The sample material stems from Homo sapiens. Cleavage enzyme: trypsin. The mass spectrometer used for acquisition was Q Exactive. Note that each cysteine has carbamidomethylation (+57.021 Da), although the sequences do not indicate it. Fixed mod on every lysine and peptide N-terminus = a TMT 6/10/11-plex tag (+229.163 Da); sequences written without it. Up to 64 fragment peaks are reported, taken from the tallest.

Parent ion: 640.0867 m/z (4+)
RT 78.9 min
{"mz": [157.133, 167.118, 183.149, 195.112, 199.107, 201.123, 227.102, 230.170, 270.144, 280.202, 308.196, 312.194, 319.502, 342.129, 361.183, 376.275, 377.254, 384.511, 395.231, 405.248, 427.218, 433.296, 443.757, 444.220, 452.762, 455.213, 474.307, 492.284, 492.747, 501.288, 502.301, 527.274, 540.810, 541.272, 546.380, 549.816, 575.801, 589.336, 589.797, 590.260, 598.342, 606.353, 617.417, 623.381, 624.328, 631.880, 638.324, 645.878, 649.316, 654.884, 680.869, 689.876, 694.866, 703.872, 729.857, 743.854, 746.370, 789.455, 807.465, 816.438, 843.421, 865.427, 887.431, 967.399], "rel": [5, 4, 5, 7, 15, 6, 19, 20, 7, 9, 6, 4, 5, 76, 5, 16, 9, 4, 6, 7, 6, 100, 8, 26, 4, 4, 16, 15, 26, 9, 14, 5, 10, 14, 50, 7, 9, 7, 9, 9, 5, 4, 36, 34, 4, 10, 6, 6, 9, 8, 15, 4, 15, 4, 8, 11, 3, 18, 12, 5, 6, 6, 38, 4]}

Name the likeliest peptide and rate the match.
GPRT[+79.9663]PS[+79.9663]PPPPIPEDIALGK, probability 99%

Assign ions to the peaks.
  376.275 y1 +K
  433.296 y2 +G
  546.380 y3 +L
  617.417 y4 +A
  361.183 b4++
  590.260 b8++
  743.854 b11++ +PPI
  623.381 b4-H3PO4
  312.194 b4-H3PO4++
  887.431 b6-H3PO4
  967.399 b6-H2O
  444.220 b6-H3PO4++
  492.747 b7-H3PO4++
  541.272 b8-H3PO4++
  589.797 b9-H3PO4++
  638.324 b10-H3PO4++
  694.866 b11-H3PO4++
  865.427 b14-H3PO4++
  167.118 int. PP-CO
  195.112 int. PP
  199.107 int. PE-CO
  227.102 int. PE
  308.196 int. PPI
  342.129 int. PED
  405.248 int. PPPI
  455.213 int. IPED
  502.301 int. PPPPI
  649.316 int. PPIPED
  230.170 cleaved tag

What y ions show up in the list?
y1, y2, y3 and y4.

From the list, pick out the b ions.
b4, b8 and b11.

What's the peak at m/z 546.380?
Ion y3 is the peak at m/z 546.380: the last 3 residues (LGK), charge 1+.